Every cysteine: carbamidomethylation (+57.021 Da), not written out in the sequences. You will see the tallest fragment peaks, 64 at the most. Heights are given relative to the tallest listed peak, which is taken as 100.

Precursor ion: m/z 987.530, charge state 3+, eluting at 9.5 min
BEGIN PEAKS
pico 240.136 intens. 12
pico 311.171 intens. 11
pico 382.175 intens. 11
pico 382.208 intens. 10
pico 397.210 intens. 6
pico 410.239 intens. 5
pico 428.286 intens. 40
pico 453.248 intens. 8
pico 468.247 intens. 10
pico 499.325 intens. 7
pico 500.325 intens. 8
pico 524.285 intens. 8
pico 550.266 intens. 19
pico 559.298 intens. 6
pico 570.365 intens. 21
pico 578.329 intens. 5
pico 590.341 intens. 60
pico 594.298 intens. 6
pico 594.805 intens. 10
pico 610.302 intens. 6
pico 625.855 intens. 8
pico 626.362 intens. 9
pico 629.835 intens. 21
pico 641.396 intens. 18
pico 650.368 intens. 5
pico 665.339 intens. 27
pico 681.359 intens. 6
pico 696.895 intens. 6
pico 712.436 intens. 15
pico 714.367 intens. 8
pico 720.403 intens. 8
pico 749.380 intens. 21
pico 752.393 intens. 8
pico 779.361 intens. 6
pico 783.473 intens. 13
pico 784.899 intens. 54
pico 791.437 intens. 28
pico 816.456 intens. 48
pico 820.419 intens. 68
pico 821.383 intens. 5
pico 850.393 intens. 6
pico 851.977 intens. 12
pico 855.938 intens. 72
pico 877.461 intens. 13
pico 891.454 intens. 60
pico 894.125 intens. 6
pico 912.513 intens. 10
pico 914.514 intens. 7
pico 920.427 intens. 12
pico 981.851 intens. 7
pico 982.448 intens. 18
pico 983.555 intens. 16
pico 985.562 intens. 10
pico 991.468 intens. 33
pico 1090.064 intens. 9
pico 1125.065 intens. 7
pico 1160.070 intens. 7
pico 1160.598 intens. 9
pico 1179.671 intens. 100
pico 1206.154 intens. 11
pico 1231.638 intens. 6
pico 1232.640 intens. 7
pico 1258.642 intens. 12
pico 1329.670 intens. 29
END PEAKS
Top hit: FYAPAPMAAAPAAAPVAAAAPVAEAAAAAPALK (highly likely, 90%)
Formula: C137H214N34O37S | Monoisotopic mass: 2959.5630 Da | Matched intensity: 42% | Protein's organism: Pseudomonas putida | Precursor neutral mass: 2959.568 Da | Specificity: one end was not made by the enzyme | Residues whose order the peaks leave open: F1-A3, P4-A5, P6-A9, P11-A17, P21-V22, P30-K33
Marked peaks: 1179.671 y13 | 590.341 y13++ | 428.286 y4 | 991.468 b10 | 570.365 y6 | 550.266 b5 | 641.396 y7 | 983.555 y11 | 712.436 y8 | 783.473 y9 | 920.427 b9 | 240.136 int(APA) | 311.171 int(AAAP) | 1206.154 y28++ | 382.175 b3 | 985.562 y23++ | 468.247 int(PVAEA) | 912.513 y10 | 626.362 y14++ 13C | 625.855 y14++ | 499.325 y5 | 981.851 precursor-NH3+++ | 397.210 int(PVAE) | 696.895 y16++ | 410.239 int(PVAAA)

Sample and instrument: Sampled organism(s): Pseudomonas putida. Experimental condition: strain: SQ1; material: cell lysate; medium: sulfoquinovose; extract: streptavidin pull-down, on-bead digest. The protease here was trypsin. The spectra were recorded on Bruker Daltonics timsTOF series.